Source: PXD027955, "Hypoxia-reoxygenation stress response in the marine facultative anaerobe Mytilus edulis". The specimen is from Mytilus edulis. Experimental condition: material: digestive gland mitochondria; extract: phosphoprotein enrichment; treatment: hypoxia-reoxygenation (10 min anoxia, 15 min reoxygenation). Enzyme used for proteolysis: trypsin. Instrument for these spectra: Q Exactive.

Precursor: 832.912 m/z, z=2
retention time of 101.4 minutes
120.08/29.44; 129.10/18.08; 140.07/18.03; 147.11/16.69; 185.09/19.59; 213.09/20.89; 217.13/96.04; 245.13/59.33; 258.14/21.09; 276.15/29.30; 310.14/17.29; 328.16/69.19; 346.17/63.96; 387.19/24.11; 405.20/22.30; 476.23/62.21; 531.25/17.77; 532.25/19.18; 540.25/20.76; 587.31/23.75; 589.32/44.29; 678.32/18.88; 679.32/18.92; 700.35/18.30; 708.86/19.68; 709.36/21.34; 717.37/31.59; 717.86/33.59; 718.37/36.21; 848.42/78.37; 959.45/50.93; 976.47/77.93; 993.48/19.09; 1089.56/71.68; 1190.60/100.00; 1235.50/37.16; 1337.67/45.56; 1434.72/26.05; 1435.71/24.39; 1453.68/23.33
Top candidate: ETPFTLQMQIAEEK
How sure: 0.99
Mods: none; Molecular formula: C73H117N17O25S; Calculated monoisotopic mass: 1663.8127 Da; Taxon: Mytilus edulis; Neutral mass: 1663.809 Da; Order not fixed by the main ion series: E1-T2
Ions assigned: 120.08 immonium F, 129.10 y1-H2O, 147.11 y1, 213.09 b2-H2O, 217.13 int PF-CO, 245.13 int PF, 258.14 y2-H2O, 276.15 y2, 310.14 b3-H2O, 328.16 int TPF-H2O, 346.17 int TPF, 387.19 y3-H2O, 405.20 y3, 476.23 y4, 587.31 int PFTLQ, 589.32 y5, 700.35 y6-NH3, 708.86 y12-H2O++, 709.36 y12-NH3++, 717.37 y6, 717.86 y12++, 718.37 y12++ isotope, 848.42 y7, 959.45 y8-NH3, 976.47 y8, 1089.56 y9, 1190.60 y10, 1337.67 y11, 1434.72 y12